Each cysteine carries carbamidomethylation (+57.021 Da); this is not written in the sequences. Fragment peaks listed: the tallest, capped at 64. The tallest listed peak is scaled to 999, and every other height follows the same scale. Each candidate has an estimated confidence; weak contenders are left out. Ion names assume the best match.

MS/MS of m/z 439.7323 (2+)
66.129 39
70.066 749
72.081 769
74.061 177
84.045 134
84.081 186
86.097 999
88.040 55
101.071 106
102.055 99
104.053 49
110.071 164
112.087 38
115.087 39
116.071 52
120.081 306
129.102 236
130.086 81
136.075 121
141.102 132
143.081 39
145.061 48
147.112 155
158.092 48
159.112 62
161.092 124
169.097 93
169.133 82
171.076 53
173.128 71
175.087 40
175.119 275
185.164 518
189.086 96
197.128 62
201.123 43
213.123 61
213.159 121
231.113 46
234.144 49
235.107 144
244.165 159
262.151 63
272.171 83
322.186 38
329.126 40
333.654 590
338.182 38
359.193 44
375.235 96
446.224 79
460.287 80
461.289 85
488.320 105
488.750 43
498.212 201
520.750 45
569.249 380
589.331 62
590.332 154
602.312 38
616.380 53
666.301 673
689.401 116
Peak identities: y1 = 175.119, y2 = 338.182, y3 = 498.212, y4 = 569.249, y5 = 666.301, y5 2+ = 333.654, b2 = 213.159, y1-NH3 = 158.092, a2 = 185.164, PA-CO internal = 141.102, PA internal = 169.097, PAC internal = 329.126, immonium P = 70.066, immonium V = 72.081, immonium L/I = 86.097, immonium R-NH3 = 112.087, immonium Y = 136.075
Call: VLPACYR (98%)
Formula: C39H63N11O10S; Calculated monoisotopic mass: 877.4480 Da; Precursor mass error: +2.3 ppm; Intensity explained: 58%; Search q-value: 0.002; Protein: Uncharacterized protein C1orf198 homolog (Q8C3W1); Position in protein: 224-230; Organism: Mus musculus; Observed mass: 877.450 Da; Order taken from the database: V1-L2

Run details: The specimen is from Mus musculus. Protein cleavage by trypsin. Mass spectrometer Q Exactive Plus, fragmentation HCD.